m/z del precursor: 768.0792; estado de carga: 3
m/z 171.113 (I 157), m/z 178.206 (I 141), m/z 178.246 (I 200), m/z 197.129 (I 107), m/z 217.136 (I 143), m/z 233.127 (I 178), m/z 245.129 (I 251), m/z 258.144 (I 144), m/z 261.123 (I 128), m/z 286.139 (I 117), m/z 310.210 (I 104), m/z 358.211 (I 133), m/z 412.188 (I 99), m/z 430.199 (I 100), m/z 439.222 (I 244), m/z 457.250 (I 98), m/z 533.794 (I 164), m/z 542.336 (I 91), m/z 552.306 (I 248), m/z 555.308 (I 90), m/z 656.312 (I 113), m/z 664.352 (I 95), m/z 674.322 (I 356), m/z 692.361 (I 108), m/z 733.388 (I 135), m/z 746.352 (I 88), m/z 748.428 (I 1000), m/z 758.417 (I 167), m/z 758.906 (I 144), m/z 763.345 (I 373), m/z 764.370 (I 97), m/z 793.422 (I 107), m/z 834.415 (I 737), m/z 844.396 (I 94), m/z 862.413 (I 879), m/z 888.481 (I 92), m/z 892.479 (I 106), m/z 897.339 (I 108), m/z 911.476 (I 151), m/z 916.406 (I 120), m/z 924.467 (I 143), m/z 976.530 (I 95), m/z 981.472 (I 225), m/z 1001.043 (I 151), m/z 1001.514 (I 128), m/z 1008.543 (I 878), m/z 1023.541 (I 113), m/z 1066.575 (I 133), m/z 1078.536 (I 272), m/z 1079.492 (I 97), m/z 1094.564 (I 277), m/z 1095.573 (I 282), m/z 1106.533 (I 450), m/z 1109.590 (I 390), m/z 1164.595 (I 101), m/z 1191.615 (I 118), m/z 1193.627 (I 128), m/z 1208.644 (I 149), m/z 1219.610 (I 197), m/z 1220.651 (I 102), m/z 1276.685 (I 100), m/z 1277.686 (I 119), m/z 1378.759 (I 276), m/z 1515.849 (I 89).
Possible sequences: {"LGMTELAAHGLVTPYPVLYEK": "high"}
Elemental formula: C107H168N24O30S | Share of listed intensity explained: 47% | Precursor neutral mass: 2301.216 Da
Fragment assignments: y6 (748.43), y8 (1008.54), y9 (1109.59), b11 isotope (1095.57), b11 (1094.56), y12 (1378.76), y4 (552.31), y3 (439.22), b10 (981.47), PY-CO internal (233.13), y13++ (758.42), b2 (171.11), y7 (911.48), y18++ (1001.04), y10 (1208.64), y2-H2O (258.14), b9 (924.47), y19++ (1066.58), PY internal (261.12), b12 (1193.63), b13-H2O isotope (1277.69), y10-NH3 (1191.62), PV internal (197.13), b13-H2O (1276.69), PYPV internal (457.25), y9++ (555.31), y13 (1515.85)

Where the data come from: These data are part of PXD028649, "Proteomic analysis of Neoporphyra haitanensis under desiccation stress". Taxon: Pyropia haitanensis. Recorded for this sample: material: thalli; treatment: hydrated (control). The proteins were cleaved with trypsin. Data were collected with HCD fragmentation on Orbitrap Fusion Lumos.